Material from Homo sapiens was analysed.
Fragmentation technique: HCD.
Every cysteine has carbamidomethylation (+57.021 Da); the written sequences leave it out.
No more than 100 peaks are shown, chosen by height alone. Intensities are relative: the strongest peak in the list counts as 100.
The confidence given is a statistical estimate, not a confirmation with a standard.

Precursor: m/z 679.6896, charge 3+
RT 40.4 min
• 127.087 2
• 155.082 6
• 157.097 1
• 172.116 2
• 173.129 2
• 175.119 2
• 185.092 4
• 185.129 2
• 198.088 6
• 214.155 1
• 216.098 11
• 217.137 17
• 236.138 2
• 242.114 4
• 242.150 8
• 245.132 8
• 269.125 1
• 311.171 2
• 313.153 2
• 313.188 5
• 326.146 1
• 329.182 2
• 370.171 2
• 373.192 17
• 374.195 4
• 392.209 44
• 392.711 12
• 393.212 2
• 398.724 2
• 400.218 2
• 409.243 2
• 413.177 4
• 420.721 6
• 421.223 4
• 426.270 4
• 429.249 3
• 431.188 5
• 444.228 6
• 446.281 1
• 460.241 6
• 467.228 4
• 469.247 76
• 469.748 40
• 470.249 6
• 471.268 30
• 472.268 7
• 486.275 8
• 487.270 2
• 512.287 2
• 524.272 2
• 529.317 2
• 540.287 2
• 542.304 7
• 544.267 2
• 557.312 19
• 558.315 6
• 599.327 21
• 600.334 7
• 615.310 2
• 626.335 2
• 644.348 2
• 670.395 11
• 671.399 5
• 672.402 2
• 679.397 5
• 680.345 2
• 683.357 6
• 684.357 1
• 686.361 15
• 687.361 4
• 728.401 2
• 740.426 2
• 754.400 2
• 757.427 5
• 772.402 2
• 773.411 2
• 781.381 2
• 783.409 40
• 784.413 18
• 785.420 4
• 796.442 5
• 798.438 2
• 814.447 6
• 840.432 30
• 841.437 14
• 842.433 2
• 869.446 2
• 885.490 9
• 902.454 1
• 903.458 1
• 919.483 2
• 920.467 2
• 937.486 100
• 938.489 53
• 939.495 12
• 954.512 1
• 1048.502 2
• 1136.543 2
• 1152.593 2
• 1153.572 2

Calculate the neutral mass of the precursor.
2036.047 Da; that is (m/z − 1.00728) times 3.

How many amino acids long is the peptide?
Length: 21 residues.

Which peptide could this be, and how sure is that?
{"MIQLALSGASQPGPSGAPAQR": "99%"}

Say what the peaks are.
{"127.087": "internal-PG-CO", "155.082": "internal-PG", "157.097": "internal-PS-CO", "175.119": "y1", "185.092": "internal-PS", "185.129": "internal-LA", "198.088": "internal-SQ-H2O", "214.155": "internal-IQ-CO", "216.098": "internal-SQ", "217.137": "a2", "236.138": "y4²⁺", "242.114": "internal-GPS", "242.150": "internal-IQ", "245.132": "b2", "313.153": "internal-SQP", "313.188": "internal-QLA", "329.182": "internal-ALSG", "370.171": "internal-SQPG", "373.192": "b3", "374.195": "b3 M+1", "392.209": "y8²⁺", "392.711": "y8²⁺ M+1", "393.212": "y8²⁺ M+2", "420.721": "y9²⁺", "421.223": "y9²⁺ M+1", "426.270": "internal-IQLA", "460.241": "y10-H2O²⁺", "467.228": "internal-PGPSGA", "469.247": "y10²⁺", "469.748": "y10²⁺ M+1", "470.249": "y10²⁺ M+2", "471.268": "y4", "472.268": "y4 M+1", "486.275": "b4", "524.272": "y11-H2O²⁺", "529.317": "a5", "540.287": "b5-NH3", "542.304": "y5", "557.312": "b5", "558.315": "b5 M+1", "599.327": "y6", "600.334": "y6 M+1", "670.395": "b6", "671.399": "b6 M+1", "672.402": "b6 M+2", "686.361": "y7", "687.361": "y7 M+1", "757.427": "b7", "783.409": "y8", "784.413": "y8 M+1", "785.420": "y8 M+2", "796.442": "b8-H2O", "814.447": "b8", "840.432": "y9", "841.437": "y9 M+1", "842.433": "y9 M+2", "885.490": "b9", "919.483": "y10-H2O", "920.467": "y10-NH3", "937.486": "y10", "938.489": "y10 M+1", "939.495": "y10 M+2", "954.512": "b10-H2O"}

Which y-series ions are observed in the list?
y1, y4, y5, y6, y7, y8, y9 and y10.

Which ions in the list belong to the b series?
b2, b3, b4, b5, b6, b7, b8 and b9.

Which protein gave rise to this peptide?
Reticulophagy regulator 3 (RETREG3, Q86VR2), residues 405 to 425.

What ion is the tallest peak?
At m/z 937.486: y10, corresponding to the last 10 residues (PGPSGAPAQR), charge 1+.